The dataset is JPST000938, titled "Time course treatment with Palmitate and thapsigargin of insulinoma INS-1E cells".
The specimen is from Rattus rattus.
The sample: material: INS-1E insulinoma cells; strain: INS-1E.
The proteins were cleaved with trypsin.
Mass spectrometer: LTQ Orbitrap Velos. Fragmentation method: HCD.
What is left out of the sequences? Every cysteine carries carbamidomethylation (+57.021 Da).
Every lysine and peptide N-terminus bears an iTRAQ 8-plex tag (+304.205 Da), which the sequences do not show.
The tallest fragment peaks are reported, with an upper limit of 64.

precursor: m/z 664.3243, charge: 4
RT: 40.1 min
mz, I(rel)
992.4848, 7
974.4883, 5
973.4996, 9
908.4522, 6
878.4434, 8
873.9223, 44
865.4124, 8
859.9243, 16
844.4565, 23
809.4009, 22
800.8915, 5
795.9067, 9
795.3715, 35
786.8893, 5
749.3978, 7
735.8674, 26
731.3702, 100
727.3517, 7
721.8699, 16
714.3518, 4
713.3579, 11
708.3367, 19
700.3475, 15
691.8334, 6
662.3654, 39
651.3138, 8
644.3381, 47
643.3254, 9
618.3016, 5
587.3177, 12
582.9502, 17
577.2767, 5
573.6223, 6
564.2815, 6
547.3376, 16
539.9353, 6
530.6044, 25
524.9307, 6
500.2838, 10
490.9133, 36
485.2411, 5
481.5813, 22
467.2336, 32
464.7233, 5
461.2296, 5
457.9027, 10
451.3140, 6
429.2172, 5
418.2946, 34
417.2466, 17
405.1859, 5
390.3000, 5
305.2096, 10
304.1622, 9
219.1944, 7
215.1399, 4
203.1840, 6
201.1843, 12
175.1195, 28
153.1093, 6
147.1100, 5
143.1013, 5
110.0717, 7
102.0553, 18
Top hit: LEDSENHRNAFEISGSM(ox)IER (confidence 99%)
PTMs: oxidation on M17 | Mass error: -1.1 ppm | Share of listed intensity explained: 78% | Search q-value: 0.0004 | Neutral mass: 2653.268 Da | Order not fixed by the main ion series: H7-R8
Interpreted peaks: 175.12 (y1), 304.16 (y2), 417.25 (y3), 564.28 (y4), 651.31 (y5), 708.34 (y6), 795.37 (y7), 908.45 (y8), 418.29 (b1), 547.34 (b2), 662.37 (b3), 749.40 (b4), 878.44 (b5), 992.48 (b6), 643.33 (b8^2), 429.22 (b8^3), 700.35 (b9^2), 467.23 (b9^3), 735.87 (b10^2), 490.91 (b10^3), 809.40 (b11^2), 539.94 (b11^3), 873.92 (b12^2), 582.95 (b12^3), 500.28 (y4-64), 587.32 (y5-64), 644.34 (y6-64), 731.37 (y7-64), 844.46 (y8-64), 973.50 (y9-64), 691.83 (b9-17^2), 727.35 (b10-17^2), 800.89 (b11-17^2), 865.41 (b12-17^2), 390.30 (a1), 405.19 (internal GSM(ox)I), 102.06 (imm. E), 110.07 (imm. H), 305.21 (tag ion), 974.49 (y9-64+i)